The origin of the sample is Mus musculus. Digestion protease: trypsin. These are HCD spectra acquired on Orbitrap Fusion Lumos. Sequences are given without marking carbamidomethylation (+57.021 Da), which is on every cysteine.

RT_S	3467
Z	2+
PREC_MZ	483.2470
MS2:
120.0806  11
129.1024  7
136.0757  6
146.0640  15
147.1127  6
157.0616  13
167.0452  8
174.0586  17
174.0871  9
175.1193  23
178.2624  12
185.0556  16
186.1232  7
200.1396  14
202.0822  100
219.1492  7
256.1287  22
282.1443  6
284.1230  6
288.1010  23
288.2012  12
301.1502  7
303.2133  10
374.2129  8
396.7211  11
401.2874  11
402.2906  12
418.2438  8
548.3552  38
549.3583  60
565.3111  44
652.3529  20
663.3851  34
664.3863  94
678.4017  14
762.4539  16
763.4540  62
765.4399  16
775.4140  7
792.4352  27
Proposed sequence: (+42.01)-MNIFDRK, probability 99%
Calculated monoisotopic mass: 964.4800 Da
Backbone bonds with an ion: 6 of 6
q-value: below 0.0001
Protein: Bax inhibitor 1 (Tmbim6, Q9D2C7)
Location: 1-7
Measured neutral mass: 964.479 Da
Order not shown by the fragments: none
Fragment ions: 120.0806 [immonium F] | 129.1024 [y1-18] | 146.0640 [a1] | 147.1127 [y1] | 174.0586 [b1] | 288.1010 [b2] | 303.2133 [y2] | 396.7211 [y6^2+] | 418.2438 [y3] | 565.3111 [y4] | 775.4140 [y6-17] | 792.4352 [y6]
Looks chimeric with: SNVDFLLR, 2+, precursor 482.27. Ions: 175.1193 [y1] | 202.0822 [b2] | 288.2012 [y2] | 301.1502 [b3] | 401.2874 [y3] | 548.3552 [y4] | 663.3851 [y5] | 762.4539 [y6]